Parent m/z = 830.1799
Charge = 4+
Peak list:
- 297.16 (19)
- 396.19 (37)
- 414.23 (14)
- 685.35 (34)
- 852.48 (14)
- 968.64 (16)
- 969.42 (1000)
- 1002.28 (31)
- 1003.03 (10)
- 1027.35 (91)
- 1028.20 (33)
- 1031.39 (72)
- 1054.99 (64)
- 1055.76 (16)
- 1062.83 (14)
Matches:
  (carb)-LASVPAGGAVAVSAAPGSAAPAAGSAPAAAEEKKDEK, 0.35
Peaks accounted for: {"b4-H2O": 396.19, "b4": 414.23, "y22+++": 685.35, "y34+++": 1002.28, "y22++": 1027.35, "y36+++": 1054.99}

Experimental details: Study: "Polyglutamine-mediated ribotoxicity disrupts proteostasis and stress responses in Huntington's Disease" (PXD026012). Species listed for the study: Homo sapiens and Mus musculus. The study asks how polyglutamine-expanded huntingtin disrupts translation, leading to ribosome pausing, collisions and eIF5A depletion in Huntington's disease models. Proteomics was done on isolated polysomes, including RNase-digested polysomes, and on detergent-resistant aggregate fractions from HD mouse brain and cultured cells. Experimental condition: method: CID, ion trap MS/MS peak list (MaxQuant). The proteins underwent trypsin digestion. Expect fragment mass errors of up to 0.5 m/z.